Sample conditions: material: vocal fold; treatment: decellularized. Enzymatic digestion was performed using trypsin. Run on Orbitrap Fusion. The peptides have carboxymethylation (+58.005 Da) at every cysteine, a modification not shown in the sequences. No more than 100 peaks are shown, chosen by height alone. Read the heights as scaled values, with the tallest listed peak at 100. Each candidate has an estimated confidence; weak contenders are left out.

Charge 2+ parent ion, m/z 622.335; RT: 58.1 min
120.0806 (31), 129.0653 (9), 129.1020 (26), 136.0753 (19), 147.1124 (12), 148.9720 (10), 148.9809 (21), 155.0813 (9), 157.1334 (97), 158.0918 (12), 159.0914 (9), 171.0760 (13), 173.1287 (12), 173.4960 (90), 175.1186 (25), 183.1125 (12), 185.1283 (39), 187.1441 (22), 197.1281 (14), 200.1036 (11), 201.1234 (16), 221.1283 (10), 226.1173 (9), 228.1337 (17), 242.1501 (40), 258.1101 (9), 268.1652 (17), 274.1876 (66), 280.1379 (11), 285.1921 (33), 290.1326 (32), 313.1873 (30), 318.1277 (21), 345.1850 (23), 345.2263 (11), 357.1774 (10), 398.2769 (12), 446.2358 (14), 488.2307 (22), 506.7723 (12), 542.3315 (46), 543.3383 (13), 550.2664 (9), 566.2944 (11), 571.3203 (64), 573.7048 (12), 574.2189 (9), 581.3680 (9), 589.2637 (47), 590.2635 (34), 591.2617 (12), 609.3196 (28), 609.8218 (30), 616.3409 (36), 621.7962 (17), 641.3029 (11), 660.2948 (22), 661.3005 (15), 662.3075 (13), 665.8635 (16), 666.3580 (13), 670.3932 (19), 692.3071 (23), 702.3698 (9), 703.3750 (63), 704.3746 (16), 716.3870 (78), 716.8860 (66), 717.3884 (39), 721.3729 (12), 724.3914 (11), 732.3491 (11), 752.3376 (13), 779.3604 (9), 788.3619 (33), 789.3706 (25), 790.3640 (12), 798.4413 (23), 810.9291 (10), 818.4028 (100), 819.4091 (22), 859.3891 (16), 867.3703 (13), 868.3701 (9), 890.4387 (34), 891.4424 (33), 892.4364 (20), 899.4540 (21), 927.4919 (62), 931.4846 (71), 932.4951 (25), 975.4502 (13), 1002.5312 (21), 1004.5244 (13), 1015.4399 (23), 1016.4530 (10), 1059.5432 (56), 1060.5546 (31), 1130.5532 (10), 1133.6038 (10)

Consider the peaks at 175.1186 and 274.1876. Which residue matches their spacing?
Observed 99.0690, residue mass 99.0684, matched to valine (V).

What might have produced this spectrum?
1. LAGALDSGLGDVR 0.99

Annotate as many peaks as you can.
818.4028 y8; 157.1334 a2; 931.4846 y9; 274.1876 y2; 703.3750 y7; 1059.5432 y11; 242.1501 b3; 185.1283 b2; 616.3409 y6; 285.1921 a4; 1060.5546 y11 iso1; 313.1873 b4; 932.4951 y9 iso1; 175.1186 y1; 798.4413 b9; 819.4091 y8 iso1; 1002.5312 y10; 228.1337 int. GLG; 704.3746 y7 iso1; 446.2358 y4; 158.0918 y1-NH3; 200.1036 int. AGA; 357.1774 int. GALD